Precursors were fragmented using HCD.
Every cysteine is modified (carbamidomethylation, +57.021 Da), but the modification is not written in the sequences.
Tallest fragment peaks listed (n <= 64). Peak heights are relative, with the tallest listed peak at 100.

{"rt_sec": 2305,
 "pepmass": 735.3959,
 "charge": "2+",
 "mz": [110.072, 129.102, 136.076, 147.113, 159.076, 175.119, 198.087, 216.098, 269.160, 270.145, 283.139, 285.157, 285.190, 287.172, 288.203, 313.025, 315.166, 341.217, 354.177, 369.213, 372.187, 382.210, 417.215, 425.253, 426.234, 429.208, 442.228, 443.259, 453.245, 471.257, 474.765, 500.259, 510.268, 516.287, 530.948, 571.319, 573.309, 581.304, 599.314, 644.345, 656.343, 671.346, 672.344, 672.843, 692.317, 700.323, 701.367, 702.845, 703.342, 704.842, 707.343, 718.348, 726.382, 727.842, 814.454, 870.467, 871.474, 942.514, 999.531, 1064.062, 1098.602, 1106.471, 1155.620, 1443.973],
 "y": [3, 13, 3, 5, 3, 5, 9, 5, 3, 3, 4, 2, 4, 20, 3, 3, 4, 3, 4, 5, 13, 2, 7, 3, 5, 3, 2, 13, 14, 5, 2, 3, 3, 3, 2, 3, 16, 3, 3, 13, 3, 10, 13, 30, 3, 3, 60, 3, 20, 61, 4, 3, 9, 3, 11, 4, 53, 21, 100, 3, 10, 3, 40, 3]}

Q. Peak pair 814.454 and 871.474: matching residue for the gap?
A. Observed 57.020, residue mass 57.021, matched to glycine (G).

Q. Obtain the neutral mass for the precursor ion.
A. 1468.777 Da, which is the difference m/z − 1.00728 multiplied by 2.

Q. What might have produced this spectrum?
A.
  ASGVGVGAGLGAGVNQR: very high, 99%

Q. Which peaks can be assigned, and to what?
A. b2 at 159.076 | y1 at 175.119 | b3-H2O at 198.087 | b3 at 216.098 | GVGA internal at 285.157 | a4 at 287.172 | b4 at 315.166 | b5-H2O at 354.177 | b5 at 372.187 | y3 at 417.215 | a6 at 443.259 | b6-H2O at 453.245 | b6 at 471.257 | b7-H2O at 510.268 | y4 at 516.287 | a8 at 571.319 | y5 at 573.309 | b8-H2O at 581.304 | b8 at 599.314 | y6 at 644.345 | b9 at 656.343 | y7 at 701.367 | prec-H2O 2+ at 726.382 | y8 at 814.454 | y9 at 871.474 | y10 at 942.514 | y11 at 999.531 | y12 at 1098.602 | y13 at 1155.620

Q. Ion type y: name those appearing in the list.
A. y1, y3, y4, y5, y6, y7, y8, y9, y10, y11, y12 and y13.

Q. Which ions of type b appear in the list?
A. b2, b3, b4, b5, b6, b8 and b9.